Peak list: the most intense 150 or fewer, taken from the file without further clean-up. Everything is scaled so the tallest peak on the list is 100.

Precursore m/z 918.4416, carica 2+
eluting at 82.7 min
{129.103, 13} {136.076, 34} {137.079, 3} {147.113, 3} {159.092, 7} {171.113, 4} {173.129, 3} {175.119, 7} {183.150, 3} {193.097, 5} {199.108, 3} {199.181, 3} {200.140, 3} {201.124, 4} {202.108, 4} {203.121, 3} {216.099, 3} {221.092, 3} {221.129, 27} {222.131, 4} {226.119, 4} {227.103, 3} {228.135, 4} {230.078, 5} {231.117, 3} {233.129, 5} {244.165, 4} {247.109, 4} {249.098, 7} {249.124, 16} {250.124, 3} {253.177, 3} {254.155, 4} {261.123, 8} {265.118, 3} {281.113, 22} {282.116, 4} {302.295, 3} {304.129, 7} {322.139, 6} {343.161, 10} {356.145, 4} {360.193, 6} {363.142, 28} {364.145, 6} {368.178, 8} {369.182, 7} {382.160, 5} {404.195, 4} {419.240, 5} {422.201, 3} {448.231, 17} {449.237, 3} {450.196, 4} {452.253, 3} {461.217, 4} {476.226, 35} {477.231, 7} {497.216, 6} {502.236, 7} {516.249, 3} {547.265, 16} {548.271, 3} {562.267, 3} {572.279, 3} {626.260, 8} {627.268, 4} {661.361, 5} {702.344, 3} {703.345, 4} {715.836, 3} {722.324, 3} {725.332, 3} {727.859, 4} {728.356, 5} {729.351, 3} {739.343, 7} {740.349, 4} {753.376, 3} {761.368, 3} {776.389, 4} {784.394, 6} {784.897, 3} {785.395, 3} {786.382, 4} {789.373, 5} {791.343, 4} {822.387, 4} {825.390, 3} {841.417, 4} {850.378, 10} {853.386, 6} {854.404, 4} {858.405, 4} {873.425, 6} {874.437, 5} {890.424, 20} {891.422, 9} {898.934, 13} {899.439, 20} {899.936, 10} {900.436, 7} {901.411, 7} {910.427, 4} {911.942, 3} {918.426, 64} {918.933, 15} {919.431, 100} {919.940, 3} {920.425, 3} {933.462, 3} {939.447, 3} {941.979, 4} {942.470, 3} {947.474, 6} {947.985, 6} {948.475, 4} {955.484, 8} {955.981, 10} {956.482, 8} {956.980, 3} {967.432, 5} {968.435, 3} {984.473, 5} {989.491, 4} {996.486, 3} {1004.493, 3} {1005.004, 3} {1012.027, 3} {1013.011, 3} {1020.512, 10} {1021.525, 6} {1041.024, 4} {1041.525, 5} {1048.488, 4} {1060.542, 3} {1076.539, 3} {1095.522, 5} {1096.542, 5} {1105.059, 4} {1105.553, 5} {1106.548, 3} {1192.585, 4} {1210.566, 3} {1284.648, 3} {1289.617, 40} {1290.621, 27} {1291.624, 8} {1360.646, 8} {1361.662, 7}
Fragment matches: {"175.119": "y_1", "419.240": "y_3", "661.361": "y_5", "776.389": "y_6", "1020.512": "y_8", "1289.617": "y_11", "1360.646": "y_12", "249.098": "b_2", "363.142": "b_3", "476.226": "b_4", "547.265": "b_5", "728.356": "y_13-H2O^2", "854.404": "y_15-NH3^2", "822.387": "b_15-H2O^2", "448.231": "a_4", "226.119": "APG internal", "364.145": "b_3 isotope", "449.237": "a_4 isotope", "477.231": "b_4 isotope", "548.271": "b_5 isotope", "1290.621": "y_11 isotope", "1291.624": "y_11 2nd isotope"}
Candidate: (pyro)-QHNLAPGDFPDLEPFR
Confidence in the match: near certain
Other candidates: none close
Mods: cyclisation to pyroglutamate on the N-terminus
Elemental formula: C84H118N22O25
Calculated monoisotopic mass: 1834.8638 Da
Precursor mass error: +2.6 ppm
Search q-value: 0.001
Protein's organism: Ectocarpus siliculosus
Order not fixed by the main ion series: Q1-H2, P6-D8, F9-P10, L12-E13, P14-F15

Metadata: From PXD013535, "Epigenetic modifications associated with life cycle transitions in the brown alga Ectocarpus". Origin (species): Ectocarpus siliculosus. Experimental condition: strain: Ec32; material: histones from isolated nuclei; extract: acid-extracted histones, SDS-PAGE gel band, protease digest. Proteolytic enzyme: trypsin. Instrument used: Q Exactive HF-X. Fragmentation used: HCD.